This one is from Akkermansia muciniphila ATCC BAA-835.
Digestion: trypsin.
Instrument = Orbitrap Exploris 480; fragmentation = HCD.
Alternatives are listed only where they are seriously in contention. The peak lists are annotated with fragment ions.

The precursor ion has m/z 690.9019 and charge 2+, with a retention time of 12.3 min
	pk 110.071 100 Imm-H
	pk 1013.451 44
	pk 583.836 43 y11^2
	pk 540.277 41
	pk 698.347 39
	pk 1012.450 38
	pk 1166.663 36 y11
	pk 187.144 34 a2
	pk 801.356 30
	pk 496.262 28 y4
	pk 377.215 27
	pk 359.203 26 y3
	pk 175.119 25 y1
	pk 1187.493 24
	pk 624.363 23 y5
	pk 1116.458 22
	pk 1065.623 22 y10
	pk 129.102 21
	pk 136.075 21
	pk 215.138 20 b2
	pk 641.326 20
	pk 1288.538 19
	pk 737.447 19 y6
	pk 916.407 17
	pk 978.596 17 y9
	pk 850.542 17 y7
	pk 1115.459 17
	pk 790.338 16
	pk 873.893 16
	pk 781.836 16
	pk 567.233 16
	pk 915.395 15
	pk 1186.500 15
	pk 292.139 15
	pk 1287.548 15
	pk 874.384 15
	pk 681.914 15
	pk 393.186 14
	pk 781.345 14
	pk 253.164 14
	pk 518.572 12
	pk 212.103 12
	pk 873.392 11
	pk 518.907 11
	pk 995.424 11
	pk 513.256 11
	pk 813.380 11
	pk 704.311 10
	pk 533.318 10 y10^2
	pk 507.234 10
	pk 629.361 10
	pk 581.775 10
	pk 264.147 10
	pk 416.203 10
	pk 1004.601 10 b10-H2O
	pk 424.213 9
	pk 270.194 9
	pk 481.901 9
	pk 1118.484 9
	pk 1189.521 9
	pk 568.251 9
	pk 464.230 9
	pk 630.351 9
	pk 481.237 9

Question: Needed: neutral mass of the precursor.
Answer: 1379.789 Da, the result of (m/z minus 1.00728) times 2.

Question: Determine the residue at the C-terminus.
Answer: R = arginine.

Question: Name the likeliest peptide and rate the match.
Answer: TLTSGALIKHPSR, probability 99%
Looks chimeric with: LRKCQNCGSSTPGHTACPNCGTYTTR, charge 4, m/z 689.81; its peaks: b2 270.194, y3 377.215, y4 540.277, b5 629.361, y5 641.326, y6 698.347, y7 801.356, y9 1012.450, y10 1115.459, y11 1186.500, y12 1287.548